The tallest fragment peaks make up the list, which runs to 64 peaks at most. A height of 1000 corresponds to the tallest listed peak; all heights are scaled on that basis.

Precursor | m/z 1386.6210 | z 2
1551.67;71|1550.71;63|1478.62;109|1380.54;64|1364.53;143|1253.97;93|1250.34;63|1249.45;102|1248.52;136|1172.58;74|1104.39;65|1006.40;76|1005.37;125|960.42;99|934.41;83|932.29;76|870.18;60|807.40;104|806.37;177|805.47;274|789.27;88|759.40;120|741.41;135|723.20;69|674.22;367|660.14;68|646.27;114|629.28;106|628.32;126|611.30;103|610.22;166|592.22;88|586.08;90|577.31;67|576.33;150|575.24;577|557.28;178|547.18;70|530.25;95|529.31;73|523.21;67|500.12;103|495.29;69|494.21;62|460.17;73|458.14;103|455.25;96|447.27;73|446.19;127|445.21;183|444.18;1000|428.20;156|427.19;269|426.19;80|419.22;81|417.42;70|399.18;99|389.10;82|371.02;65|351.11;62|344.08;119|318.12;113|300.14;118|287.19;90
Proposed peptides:
1) TTDVTGAIESFTADDGSVAEMVMPGDR: 99%
PTMs: none | Calculated mass: 2771.2266 Da | Intensity explained: 58% | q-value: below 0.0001 | Protein: Elongation factor Tu (tuf, Q118Z2) | Organism: Trichodesmium erythraeum | Observed mass: 2771.227 Da
Peak identities: 444.18 is y4; 674.22 is y6; 805.47 is y7; 934.41 is y8; 1005.37 is y9; 1248.52 is y12; 1478.62 is y14; 318.12 is b3; 646.27 is b7; 759.40 is b8; 426.19 is y4-H2O; 427.19 is y4-NH3; 300.14 is b3-H2O; 399.18 is b4-H2O; 500.12 is b5-H2O; 628.32 is b7-H2O; 741.41 is b8-H2O; 389.10 is a4; 547.18 is a6; 557.28 is b6-H2O or y5-H2O; 575.24 is y5 or b6; 445.21 is y4 isotope; 806.37 is y7 isotope; 1006.40 is y9 isotope; 1249.45 is y12 isotope

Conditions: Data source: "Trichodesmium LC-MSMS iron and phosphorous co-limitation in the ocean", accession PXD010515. Species sampled: Trichodesmium erythraeum IMS101. Sample conditions: strain: IMS101. Peptides were generated by digestion with trypsin. Tandem mass spectra were obtained on Orbitrap Fusion. Expect fragment mass errors of up to 0.5 m/z.